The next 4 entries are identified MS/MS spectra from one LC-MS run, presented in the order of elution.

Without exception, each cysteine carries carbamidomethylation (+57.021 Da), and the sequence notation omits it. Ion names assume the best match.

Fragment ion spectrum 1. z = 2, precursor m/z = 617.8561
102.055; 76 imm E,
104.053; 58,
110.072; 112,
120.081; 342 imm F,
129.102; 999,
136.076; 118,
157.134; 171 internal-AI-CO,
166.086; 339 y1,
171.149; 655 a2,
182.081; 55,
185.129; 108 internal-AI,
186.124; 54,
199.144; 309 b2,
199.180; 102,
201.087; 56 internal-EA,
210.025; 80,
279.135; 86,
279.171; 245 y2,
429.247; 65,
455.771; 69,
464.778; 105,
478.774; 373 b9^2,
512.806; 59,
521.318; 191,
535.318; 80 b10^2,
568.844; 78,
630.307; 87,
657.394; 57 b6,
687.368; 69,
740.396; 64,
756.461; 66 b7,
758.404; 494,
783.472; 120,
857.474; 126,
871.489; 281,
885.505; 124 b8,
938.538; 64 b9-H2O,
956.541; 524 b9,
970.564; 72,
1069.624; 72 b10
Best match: VVKKSDVEAIF (probable, 95%)
Elemental formula: C57H95N13O17 | Explained intensity: 51% | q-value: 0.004 | Measured neutral mass: 1233.698 Da

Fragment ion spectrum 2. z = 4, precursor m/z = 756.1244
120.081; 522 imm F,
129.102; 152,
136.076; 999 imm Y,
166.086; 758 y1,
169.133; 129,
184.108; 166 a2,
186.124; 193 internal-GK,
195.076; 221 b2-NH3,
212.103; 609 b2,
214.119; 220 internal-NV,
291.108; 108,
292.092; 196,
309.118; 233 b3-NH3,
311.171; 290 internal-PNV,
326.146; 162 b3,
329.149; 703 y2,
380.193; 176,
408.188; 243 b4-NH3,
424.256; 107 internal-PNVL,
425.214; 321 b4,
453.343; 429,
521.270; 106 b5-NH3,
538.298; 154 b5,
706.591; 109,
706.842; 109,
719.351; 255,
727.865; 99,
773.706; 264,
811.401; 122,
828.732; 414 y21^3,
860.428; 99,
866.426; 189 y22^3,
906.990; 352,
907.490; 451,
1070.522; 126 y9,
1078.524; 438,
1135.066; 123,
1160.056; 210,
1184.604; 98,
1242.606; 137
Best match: NPNVLPVQCTGKRDEDKDKVGNVEYF (probable, 90%)
Elemental formula: C130H205N37O44S | Explained intensity: 62% | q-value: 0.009 | Protein's organism: Homo sapiens | Measured neutral mass: 3020.468 Da

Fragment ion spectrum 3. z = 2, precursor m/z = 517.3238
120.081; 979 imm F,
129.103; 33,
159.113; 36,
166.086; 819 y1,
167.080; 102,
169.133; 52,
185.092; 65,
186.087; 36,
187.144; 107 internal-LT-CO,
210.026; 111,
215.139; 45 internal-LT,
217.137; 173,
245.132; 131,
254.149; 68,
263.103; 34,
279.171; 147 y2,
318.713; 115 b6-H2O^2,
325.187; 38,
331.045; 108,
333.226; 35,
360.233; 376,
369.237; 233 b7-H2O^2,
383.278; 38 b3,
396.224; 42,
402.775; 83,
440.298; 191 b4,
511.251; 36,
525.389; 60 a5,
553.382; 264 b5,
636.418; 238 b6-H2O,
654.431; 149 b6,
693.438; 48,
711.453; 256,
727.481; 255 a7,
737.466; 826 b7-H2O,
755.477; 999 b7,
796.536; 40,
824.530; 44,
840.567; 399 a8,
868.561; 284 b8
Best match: RLIGLTTIF (probable, 95%)
Elemental formula: C49H84N12O12 | Explained intensity: 76% | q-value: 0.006 | Protein's organism: Homo sapiens | Measured neutral mass: 1032.633 Da

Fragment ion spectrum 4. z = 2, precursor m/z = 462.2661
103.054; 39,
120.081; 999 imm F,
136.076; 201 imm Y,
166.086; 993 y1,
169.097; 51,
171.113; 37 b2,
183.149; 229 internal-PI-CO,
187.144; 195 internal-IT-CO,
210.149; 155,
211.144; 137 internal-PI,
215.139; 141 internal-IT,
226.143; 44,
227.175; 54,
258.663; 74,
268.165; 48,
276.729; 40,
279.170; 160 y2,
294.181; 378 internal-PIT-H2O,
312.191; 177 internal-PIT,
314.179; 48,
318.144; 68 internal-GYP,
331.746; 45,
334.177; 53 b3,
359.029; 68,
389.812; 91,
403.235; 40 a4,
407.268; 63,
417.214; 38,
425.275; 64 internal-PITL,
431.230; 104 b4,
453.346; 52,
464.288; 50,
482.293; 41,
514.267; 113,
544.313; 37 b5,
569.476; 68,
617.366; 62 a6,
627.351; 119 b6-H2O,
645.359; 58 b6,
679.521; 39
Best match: IGYPITLF (probable, 95%)
Elemental formula: C47H70N8O11 | Explained intensity: 78% | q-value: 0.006 | Measured neutral mass: 922.518 Da

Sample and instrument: organism=Homo sapiens. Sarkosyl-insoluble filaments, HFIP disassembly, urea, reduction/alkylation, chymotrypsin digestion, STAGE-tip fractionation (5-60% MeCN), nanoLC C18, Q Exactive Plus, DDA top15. Sample details: material: prefrontal cortex, sarkosyl-insoluble filament extract; clinical group: FTLD-TDP type C; extract: sarkosyl-insoluble, chymotrypsin digest; fraction: 3. The proteins had been digested by chymotrypsin. The spectra come from Q Exactive Plus, and fragmentation was by HCD.